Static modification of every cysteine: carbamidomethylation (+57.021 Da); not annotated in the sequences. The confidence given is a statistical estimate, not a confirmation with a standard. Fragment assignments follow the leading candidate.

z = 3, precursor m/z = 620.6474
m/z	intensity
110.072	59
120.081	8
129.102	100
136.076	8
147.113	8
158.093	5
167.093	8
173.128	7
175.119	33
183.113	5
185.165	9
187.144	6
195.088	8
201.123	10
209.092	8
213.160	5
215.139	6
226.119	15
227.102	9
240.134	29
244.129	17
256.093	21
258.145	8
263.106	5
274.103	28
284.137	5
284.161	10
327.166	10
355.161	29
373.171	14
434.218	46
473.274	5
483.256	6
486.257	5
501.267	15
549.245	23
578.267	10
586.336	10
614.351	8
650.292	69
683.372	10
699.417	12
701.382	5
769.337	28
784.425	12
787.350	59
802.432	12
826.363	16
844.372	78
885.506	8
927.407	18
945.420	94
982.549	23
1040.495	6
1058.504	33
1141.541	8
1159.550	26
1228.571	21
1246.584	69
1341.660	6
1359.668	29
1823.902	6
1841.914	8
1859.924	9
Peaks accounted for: y1 +R at 175.119 | y3 +CV at 434.218 | y4 +D at 549.245 | y5 +T at 650.292 | y6 +H at 787.350 | y7 +G at 844.372 | y8 +T at 945.420 | y9 +L at 1058.504 | y10 +T at 1159.550 | y11 +S at 1246.584 | y12 +I at 1359.668 | b2 +KD at 244.129 | b5 +GTV at 501.267 | b6 +I at 614.351 | b7 +S at 701.382 | b8 +T at 802.432 | y1-NH3 at 158.093 | y6-H2O at 769.337 | y7-H2O at 826.363 | y8-H2O at 927.407 | y9-H2O at 1040.495 | y10-H2O at 1141.541 | y11-H2O at 1228.571 | y12-H2O at 1341.660 | b2-H2O at 226.119 | b2-NH3 at 227.102 | b5-H2O at 483.256 | b7-H2O at 683.372 | b8-H2O at 784.425 | a5 at 473.274 | precursor at 1859.924 | internal GH-CO at 167.093 | internal TV-CO at 173.128 | internal TV-H2O at 183.113 | internal VI-CO at 185.165 | internal TL-CO at 187.144 | internal GH at 195.088 | internal TV at 201.123 | internal VI at 213.160 | internal TL at 215.139 | internal GTV-H2O at 240.134 | internal DGT-H2O at 256.093 | internal GTV at 258.145 | internal DGT at 274.103 | internal DGTV at 373.171 | imm. H at 110.072
Plausible peptides:
#1 KDGTVISTLTGHTDCVR [0.99]
Modified residues: only the fixed ones
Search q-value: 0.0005
Residues the ladder does not order: K1-D2, G3-V5, C15-V16

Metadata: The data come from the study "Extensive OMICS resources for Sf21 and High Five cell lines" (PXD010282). The study's record names Spodoptera frugiperda and Trichoplusia ni. Experimental condition: strain: Sf21; material: cells; extract: tryptic peptides, high pH reversed-phase prefractionated; method: MaxQuant Andromeda peak list, HCD FTMS. The peptides result from digestion with trypsin. The peak lists were processed by MaxQuant, which moves fragments of known charge to their 1+ m/z.